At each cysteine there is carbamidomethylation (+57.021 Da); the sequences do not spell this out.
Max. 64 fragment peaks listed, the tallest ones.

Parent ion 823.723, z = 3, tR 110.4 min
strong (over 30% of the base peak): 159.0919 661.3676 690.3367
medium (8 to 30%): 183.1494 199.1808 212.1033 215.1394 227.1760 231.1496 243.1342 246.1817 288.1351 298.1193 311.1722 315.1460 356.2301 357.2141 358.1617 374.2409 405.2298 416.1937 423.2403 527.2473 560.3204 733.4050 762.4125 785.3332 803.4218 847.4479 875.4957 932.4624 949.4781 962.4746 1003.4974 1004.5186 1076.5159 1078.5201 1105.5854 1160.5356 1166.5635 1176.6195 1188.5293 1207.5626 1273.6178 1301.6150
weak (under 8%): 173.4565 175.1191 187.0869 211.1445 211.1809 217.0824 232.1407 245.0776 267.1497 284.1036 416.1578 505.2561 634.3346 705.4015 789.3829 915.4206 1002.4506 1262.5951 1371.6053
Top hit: KFFPNVTDEEWNDWTWQVK
Certainty: high, 99%
Modifications: none
Elemental formula: C117H157N27O33
Calculated monoisotopic mass: 2468.1437 Da
Share of listed intensity explained: 54%
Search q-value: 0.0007
Source protein: L-lysine 2,3-aminomutase (kamA, Q8RHX4)
Residues: 9-27
Taxon: Fusobacterium nucleatum
Peak annotations:
- imm(W), 159.0919
- int(PN), 212.1033
- int(TD), 217.0824
- int(DE), 245.0776
- y2, 246.1817
- int(WT), 288.1351
- int(PNV), 311.1722
- int(WQ), 315.1460
- y3-H2O, 356.2301
- y3-NH3, 357.2141
- y3, 374.2409
- b3-H2O, 405.2298
- int(WND), 416.1578
- int(TWQ), 416.1937
- b3, 423.2403
- int(PNVTD), 527.2473
- y4, 560.3204
- b5, 634.3346
- y5, 661.3676
- b6, 733.4050
- y6, 847.4479
- b8, 949.4781
- y7, 962.4746
- y8, 1076.5159
- b9, 1078.5201
- b10, 1207.5626
- y9, 1262.5951
Looks chimeric with: SQELGREDSWIYAEIGQCLGR (3+, m/z 823.06): y1 175.1191, y2 232.1407, y4 505.2561, y6 690.3367, y7 803.4218, b8 915.4206, y8 932.4624, b9 1002.4506, y9 1003.4974, y10 1166.5635, b10 1188.5293, b11 1301.6150

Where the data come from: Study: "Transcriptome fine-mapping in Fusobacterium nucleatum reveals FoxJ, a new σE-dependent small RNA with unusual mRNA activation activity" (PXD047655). The material is from Fusobacterium nucleatum subsp. nucleatum ATCC 23726. Digestion protease: trypsin. The instrument in this experiment was Orbitrap Fusion; ions were fragmented by HCD.